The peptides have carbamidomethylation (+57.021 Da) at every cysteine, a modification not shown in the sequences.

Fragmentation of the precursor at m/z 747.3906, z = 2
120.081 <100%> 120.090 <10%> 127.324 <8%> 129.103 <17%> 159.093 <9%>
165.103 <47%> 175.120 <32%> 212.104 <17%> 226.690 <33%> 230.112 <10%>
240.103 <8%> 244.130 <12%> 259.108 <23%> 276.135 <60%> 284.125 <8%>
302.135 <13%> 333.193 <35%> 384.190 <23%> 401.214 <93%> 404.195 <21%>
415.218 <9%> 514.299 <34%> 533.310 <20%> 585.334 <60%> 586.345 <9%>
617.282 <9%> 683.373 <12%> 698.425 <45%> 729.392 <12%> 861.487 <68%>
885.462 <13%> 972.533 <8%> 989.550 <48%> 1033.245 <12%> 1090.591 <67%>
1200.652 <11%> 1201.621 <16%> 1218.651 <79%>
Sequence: FQQTQYLALPER
Chance of being right: 0.99
Chemical formula: C68H104N18O20
Monoisotopic mass: 1492.7674 Da
Precursor mass error: -0.5 ppm
Matched intensity: 70%
Bond coverage: 9 of 11
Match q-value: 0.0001
Interpreted peaks:
120.081 <100%>[imm(F)] 120.090 <10%>[?] 127.324 <8%>[?] 129.103 <17%>[?] 159.093 <9%>[?]
165.103 <47%>[?] 175.120 <32%>[y1] 212.104 <17%>[?] 226.690 <33%>[?] 230.112 <10%>[?]
240.103 <8%>[?] 244.130 <12%>[?] 259.108 <23%>[b2-NH3] 276.135 <60%>[b2] 284.125 <8%>[?]
302.135 <13%>[?] 333.193 <35%>[?] 384.190 <23%>[y3-NH3] 401.214 <93%>[y3] 404.195 <21%>[b3]
415.218 <9%>[?] 514.299 <34%>[y4] 533.310 <20%>[?] 585.334 <60%>[y5] 586.345 <9%>[?]
617.282 <9%>[?] 683.373 <12%>[?] 698.425 <45%>[y6] 729.392 <12%>[?] 861.487 <68%>[y7]
885.462 <13%>[?] 972.533 <8%>[?] 989.550 <48%>[y8] 1033.245 <12%>[?] 1090.591 <67%>[y9]
1200.652 <11%>[y10-H2O] 1201.621 <16%>[y10-NH3] 1218.651 <79%>[y10]

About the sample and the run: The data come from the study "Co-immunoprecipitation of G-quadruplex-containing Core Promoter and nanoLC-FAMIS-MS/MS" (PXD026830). Organism: Homo sapiens. Sample conditions: strain: HEK293T; material: nuclear extract; extract: pull-down with biotinylated G4-containing core promoter DNA; treatment: vehicle (DMSO). Proteins were subjected to digestion with trypsin. Spectra were recorded on Orbitrap Exploris 480 using HCD fragmentation.